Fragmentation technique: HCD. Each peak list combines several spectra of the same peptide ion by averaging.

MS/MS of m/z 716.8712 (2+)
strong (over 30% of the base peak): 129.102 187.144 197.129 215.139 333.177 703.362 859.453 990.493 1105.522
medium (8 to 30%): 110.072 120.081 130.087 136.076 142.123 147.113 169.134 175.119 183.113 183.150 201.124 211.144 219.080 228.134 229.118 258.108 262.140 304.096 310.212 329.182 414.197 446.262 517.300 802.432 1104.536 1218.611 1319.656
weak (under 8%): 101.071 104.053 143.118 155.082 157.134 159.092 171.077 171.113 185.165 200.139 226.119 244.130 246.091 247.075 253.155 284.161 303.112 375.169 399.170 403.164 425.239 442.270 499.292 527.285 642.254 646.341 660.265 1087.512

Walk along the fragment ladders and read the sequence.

The precursor sits at m/z 716.8712 with charge 2+, so the neutral mass is 1431.728 Da.

y ions read from the C-terminal end; the starting point is water plus a proton (19.018):
y1 147.113: +128.095 = K
y2 262.140: +115.027 = D
y3 333.177: +71.037 = A
y4 446.262: +113.085 = L/I
y5 517.300: +71.038 = A
y6 646.341: +129.041 = E
y7 703.362: +57.021 = G
y8 802.432: +99.070 = V
y9 859.453: +57.021 = G
y10 990.493: +131.040 = M
y11 1105.522: +115.029 = tentatively D
y12 1218.611: +113.089 = L/I
y13 1319.656: +101.045 = T
Taking the last y ion from MH+ leaves 113.08 = L/I

Result: LTL[gap 115.029]MGVGEALADK, incomplete where a mass is shown. I and L are not distinguished.

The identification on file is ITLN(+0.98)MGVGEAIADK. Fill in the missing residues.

Gap 115.029 -> N(+0.98) (115.027)
Calculated mass 1431.728 Da; observed 1431.728 Da.

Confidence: high, 99%
Fragment matches:
- 147.113: y1 +K
- 262.140: y2 +D
- 333.177: y3 +A
- 446.262: y4 +I
- 517.300: y5 +A
- 646.341: y6 +E
- 703.362: y7 +G
- 802.432: y8 +V
- 859.453: y9 +G
- 990.493: y10 +M
- 1105.522: y11 +N(+0.98)
- 1218.611: y12 +L
- 1319.656: y13 +T
- 215.139: b2 +IT
- 129.102: y1-18
- 130.087: y1-17
- 244.130: y2-18
- 499.292: y5-18
- 1087.512: y11-18
- 197.129: b2-18
- 310.212: b3-18
- 425.239: b4-18
- 187.144: a2
- 201.124: int LN(+0.98)-28
- 219.080: int N(+0.98)M-28
- 229.118: int LN(+0.98)
- 247.075: int N(+0.98)M
- 258.108: int GEA
- 304.096: int N(+0.98)MG
- 403.164: int N(+0.98)MGV
- 104.053: M immonium